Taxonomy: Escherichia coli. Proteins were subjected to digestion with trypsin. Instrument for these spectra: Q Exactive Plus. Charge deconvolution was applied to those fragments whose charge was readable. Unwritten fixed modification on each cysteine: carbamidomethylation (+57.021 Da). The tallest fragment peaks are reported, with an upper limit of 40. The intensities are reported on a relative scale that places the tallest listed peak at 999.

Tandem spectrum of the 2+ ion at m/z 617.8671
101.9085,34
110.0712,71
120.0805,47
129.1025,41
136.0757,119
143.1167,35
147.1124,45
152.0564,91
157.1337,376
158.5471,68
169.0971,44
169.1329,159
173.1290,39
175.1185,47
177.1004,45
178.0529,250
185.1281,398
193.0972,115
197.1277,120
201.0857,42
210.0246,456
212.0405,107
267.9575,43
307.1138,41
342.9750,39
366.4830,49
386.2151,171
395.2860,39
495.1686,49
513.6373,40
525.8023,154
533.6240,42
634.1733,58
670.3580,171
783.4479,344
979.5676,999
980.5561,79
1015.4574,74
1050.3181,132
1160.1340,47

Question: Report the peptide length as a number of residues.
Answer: Its length is 12 residues.

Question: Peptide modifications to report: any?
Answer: The answer is no.

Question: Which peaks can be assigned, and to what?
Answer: 157.1337 is a2 | 169.0971 is int(AP) | 169.1329 is int(PV-CO) | 175.1185 is y1 | 185.1281 is b2 | 197.1277 is int(PV) | 386.2151 is y3 | 525.8023 is y10(2+) | 670.3580 is y6 | 783.4479 is y7 | 979.5676 is y9

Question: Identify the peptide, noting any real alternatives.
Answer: AIAPVLNGIPNR
P(correct): 99%

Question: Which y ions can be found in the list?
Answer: y1, y3, y6, y7, y9 and y10.